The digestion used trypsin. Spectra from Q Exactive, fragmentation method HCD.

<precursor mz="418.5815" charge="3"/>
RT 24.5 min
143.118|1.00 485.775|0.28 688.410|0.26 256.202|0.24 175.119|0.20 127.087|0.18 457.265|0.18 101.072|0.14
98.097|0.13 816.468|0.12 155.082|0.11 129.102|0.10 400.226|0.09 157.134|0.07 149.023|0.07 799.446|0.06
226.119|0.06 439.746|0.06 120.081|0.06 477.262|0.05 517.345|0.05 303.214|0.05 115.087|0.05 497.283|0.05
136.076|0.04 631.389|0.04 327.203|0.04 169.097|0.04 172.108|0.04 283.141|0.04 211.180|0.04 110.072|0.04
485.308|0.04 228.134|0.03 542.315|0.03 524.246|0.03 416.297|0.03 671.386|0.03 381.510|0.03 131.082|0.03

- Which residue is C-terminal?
  Arginine, symbol R.

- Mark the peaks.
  {"y1 +R": 175.119, "y2 +K": 303.214, "y3 +I": 416.297, "y4 +T": 517.345, "y5 +N": 631.389, "y6 +G": 688.410, "y7 +Q": 816.468, "y8^2+ +P": 457.265, "y9^2+ +G": 485.775, "y10^2+ +L": 542.315, "y6-NH3": 671.386, "y7-NH3": 799.446, "y7-NH3^2+": 400.226, "y9-NH3^2+": 477.262, "a1": 143.118, "a2": 256.202, "int(GP-CO)": 127.087, "int(GP)": 155.082, "int(PQ)": 226.119, "int(GPQ)": 283.141, "Imm-Q": 101.072}

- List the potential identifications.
  [+57.0215]-ILGPQGNTIKR
Assignment confidence: probable

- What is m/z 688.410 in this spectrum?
  The peak at m/z 688.410 is the ion y6, which here means the last 6 residues (GNTIKR), charge 1+.

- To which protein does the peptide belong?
  KH domain-containing, RNA-binding, signal transduction-associated protein 1 (KHDRBS1, Q07666), residues 176 to 186.